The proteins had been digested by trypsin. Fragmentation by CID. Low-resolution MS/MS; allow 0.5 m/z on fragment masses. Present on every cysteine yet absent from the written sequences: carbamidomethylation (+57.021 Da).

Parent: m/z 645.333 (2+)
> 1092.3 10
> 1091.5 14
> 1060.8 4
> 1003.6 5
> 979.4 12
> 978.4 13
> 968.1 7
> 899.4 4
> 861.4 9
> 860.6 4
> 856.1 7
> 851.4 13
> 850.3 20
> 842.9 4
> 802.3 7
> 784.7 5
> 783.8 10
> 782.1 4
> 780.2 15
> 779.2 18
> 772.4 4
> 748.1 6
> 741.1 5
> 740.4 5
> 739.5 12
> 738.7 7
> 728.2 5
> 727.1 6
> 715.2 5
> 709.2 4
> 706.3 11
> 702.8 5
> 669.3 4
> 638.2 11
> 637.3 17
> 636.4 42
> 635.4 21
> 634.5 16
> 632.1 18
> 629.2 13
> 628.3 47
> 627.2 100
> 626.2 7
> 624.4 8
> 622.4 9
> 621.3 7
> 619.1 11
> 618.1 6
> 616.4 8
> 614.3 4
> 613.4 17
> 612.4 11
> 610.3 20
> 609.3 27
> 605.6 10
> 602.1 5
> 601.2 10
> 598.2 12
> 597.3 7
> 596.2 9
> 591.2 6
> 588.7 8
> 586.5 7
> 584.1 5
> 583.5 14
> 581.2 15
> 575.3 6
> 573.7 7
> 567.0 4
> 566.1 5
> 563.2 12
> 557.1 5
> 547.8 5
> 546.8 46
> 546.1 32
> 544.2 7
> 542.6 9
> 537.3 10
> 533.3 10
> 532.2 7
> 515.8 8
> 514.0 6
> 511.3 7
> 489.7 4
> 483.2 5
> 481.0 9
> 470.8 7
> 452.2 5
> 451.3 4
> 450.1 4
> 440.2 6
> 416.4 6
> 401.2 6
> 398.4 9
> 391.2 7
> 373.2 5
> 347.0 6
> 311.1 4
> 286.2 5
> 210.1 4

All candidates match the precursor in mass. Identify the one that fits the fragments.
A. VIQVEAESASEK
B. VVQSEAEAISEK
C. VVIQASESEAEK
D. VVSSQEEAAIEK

C - VVIQASESEAEK.

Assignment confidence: near certain
Ion assignments: 563.2 -> y5, 779.2 -> y7 +SE, 850.3 -> y8 +A, 978.4 -> y9 +Q, 489.7 -> y9²⁺, 1091.5 -> y10 +I, 546.1 -> y10²⁺, 440.2 -> b4, 511.3 -> b5 +A, 598.2 -> b6 +S, 581.2 -> b6-NH3, 483.2 -> a5, 636.4 -> precursor-H2O²⁺, 851.4 -> y8+i, 1092.3 -> y10+i